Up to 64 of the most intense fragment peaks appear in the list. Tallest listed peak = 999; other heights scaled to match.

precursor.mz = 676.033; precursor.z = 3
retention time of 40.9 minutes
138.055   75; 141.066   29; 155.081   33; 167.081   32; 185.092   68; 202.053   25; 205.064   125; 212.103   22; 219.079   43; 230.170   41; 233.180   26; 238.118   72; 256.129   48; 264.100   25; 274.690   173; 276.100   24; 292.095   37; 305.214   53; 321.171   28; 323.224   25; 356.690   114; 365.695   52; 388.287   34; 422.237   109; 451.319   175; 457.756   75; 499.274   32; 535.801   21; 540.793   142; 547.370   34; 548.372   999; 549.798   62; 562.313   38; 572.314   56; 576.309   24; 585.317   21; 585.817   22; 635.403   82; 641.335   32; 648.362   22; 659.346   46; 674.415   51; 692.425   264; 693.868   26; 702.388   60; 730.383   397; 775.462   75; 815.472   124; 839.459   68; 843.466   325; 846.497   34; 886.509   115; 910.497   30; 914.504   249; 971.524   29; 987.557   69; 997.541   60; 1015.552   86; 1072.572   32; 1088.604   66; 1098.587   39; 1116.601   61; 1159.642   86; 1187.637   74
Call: RSQTVSAIATTAM(+15.99)GSPK(+304.21) (very strong, 99%)
Mods: oxidation on M13 and a TMTpro tag on K17 | Molecular formula: C78[13C]7H149N23[15N]2O29S | Intensity explained: 85% | Taxon: Homo sapiens | Stretches of unproven order: R1-V5
Peak identities:
| m/z | ion |
|---|---|
| 167.081 | int(SP-H2O) |
| 185.092 | int(SP) |
| 205.064 | int(M(+15.99)G) |
| 219.079 | int(AM(+15.99)) |
| 274.690 | y2++ |
| 276.100 | int(AM(+15.99)G) |
| 292.095 | int(M(+15.99)GS) |
| 305.214 | whole tag |
| 321.171 | b6-H2O++ |
| 356.690 | b7-H2O++ |
| 365.695 | b7++ |
| 422.237 | b8++ |
| 451.319 | y1 |
| 457.756 | b9++ |
| 499.274 | b10-H2O++ |
| 548.372 | y2 |
| 549.798 | b11-H2O++ |
| 572.314 | b5 |
| 585.317 | b12-H2O++ |
| 585.817 | b12-H2O++ iso1 |
| 635.403 | y3 |
| 641.335 | b6-H2O |
| 659.346 | b6 |
| 674.415 | y4-H2O |
| 692.425 | y4 |
| 702.388 | a7 |
| 730.383 | b7 |
| 775.462 | y5-CH4SO |
| 815.472 | a8 |
| 839.459 | y5 |
| 843.466 | b8 |
| 846.497 | y6-CH4SO |
| 886.509 | a9 |
| 910.497 | y6 |
| 914.504 | b9 |
| 987.557 | a10 |
| 997.541 | b10-H2O |
| 1015.552 | b10 |
| 1088.604 | a11 |
| 1098.587 | b11-H2O |
| 1116.601 | b11 |
| 1159.642 | a12 |
| 1187.637 | b12 |

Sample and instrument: The analysed material came from Homo sapiens. The enzyme used for digestion was trypsin. The instrument in this experiment was Orbitrap Exploris 480; ions were fragmented by HCD.